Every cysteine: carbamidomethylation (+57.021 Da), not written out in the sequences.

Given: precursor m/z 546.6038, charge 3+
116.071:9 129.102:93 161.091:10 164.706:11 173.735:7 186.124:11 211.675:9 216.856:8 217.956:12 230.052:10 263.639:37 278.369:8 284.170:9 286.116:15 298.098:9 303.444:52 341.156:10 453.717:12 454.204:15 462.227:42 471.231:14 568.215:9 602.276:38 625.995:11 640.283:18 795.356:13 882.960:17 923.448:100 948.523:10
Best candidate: GKGNNMIPNQHYHK (90%)
Modifications: none; Matched intensity: 59%; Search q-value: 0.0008; Protein match: Large ribosomal subunit protein eL13 (Dvir\GJ17923, B4M9F1); Position in protein: 2-15; Organism: Drosophila virilis; Measured neutral mass: 1636.790 Da; Order not fixed by the main ion series: G1-K2, G3-N5, P8-Y12, H13-K14
Fragment matches: 284.170 -> y2, 923.448 -> y7, 462.227 -> y7^2, 186.124 -> b2, 471.231 -> b5, 602.276 -> b6, 129.102 -> y1-H2O, 453.717 -> y7-NH3^2, 454.204 -> b5-NH3, 286.116 -> int(GNN), 640.283 -> int(PNQHY)

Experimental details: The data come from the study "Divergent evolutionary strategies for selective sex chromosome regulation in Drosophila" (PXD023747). The sample was prepared from Drosophila virilis. Conditions of this sample: treatment: FLAG pull-down of MSL2vir-FLAG; extract: anti-FLAG affinity purification, on-bead tryptic digest. Digest: trypsin. Note that the data were acquired on Q Exactive HF with HCD fragmentation.